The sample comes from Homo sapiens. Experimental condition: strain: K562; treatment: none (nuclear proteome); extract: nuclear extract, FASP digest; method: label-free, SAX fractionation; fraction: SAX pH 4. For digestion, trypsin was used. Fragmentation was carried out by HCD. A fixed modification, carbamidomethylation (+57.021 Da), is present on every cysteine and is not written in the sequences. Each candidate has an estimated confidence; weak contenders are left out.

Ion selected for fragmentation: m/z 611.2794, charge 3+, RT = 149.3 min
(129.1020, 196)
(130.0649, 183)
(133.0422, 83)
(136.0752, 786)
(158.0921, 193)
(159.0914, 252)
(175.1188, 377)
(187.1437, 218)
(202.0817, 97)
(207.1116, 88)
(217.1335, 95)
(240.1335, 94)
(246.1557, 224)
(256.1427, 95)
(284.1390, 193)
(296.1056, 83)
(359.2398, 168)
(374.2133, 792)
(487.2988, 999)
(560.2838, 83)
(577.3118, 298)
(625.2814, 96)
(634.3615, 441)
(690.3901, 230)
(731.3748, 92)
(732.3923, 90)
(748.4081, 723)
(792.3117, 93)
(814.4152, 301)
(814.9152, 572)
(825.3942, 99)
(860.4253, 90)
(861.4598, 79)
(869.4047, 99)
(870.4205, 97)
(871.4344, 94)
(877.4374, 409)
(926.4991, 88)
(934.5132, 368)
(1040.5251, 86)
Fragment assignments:
  487.2988 y4
  374.2133 y3
  136.0752 imm Y
  748.4081 y6
  634.3615 y5
  175.1188 y1
  159.0914 imm W
  246.1557 y2
  284.1390 int(PW)
  158.0921 y1-NH3
  202.0817 int(SN)
  256.1427 int(PW-CO)
  792.3117 b6
  731.3748 y6-NH3
  860.4253 y7-NH3
  207.1116 a2
  133.0422 imm C(cam)
Match: FSNPWCYENFIQAR (confident)
Mass error: +0.9 ppm
Matched intensity: 58%
Source protein: ATP-dependent RNA helicase DHX8 (DHX8, Q14562)
Residues: 1057-1070
Taxon: Homo sapiens
Neutral mass: 1830.816 Da